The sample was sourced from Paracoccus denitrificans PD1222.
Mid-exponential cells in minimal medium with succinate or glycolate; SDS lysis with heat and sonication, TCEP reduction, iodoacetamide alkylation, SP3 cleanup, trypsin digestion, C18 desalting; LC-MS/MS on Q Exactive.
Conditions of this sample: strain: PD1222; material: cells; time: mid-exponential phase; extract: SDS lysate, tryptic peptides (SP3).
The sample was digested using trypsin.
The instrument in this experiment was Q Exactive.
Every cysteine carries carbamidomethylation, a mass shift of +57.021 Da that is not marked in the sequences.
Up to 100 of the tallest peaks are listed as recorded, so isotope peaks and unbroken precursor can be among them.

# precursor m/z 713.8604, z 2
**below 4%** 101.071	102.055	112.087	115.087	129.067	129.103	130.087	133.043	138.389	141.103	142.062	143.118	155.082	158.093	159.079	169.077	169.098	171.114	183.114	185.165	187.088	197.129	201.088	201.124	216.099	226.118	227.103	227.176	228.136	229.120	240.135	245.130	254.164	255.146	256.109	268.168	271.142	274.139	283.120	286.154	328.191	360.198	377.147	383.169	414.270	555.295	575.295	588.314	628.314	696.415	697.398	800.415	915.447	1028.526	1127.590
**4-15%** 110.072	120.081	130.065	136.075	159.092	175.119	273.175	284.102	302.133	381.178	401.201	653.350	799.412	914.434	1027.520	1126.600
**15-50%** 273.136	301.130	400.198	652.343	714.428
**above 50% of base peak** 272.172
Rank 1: NWVLDFPPADPR
Confidence: 99%
PTMs: none | Elemental formula: C67H95N17O18 | Monoisotopic mass: 1425.7041 Da | Precursor mass error: +1.5 ppm | Intensity explained: 75% | Bond coverage: 8 of 11 | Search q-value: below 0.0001 | Neutral mass: 1425.706 Da | Stretches of unproven order: N1-W2, P8-D10
Ions assigned:
m/z 175.119: y1
m/z 272.172: y2
m/z 555.295: y5
m/z 652.343: y6
m/z 799.412: y7
m/z 914.434: y8
m/z 1027.520: y9
m/z 1126.600: y10
m/z 301.130: b2
m/z 400.198: b3
m/z 628.314: b5
m/z 158.093: y1-NH3
m/z 254.164: y2-H2O
m/z 255.146: y2-NH3
m/z 283.120: b2-H2O
m/z 284.102: b2-NH3
m/z 383.169: b3-NH3
m/z 273.136: a2
m/z 141.103: internal-PA-CO
m/z 169.098: internal-PA
m/z 201.124: internal-LD-CO
m/z 229.120: internal-LD
m/z 245.130: internal-FP
m/z 286.154: internal-WV
m/z 381.178: internal-PPAD
m/z 112.087: imm(R-NH3)
m/z 120.081: imm(F)
m/z 159.092: imm(W)
m/z 273.175: y2 13C
m/z 274.139: a2 13C
m/z 302.133: b2 13C
m/z 401.201: b3 13C
m/z 653.350: y6 13C
m/z 800.415: y7 13C
m/z 1028.526: y9 13C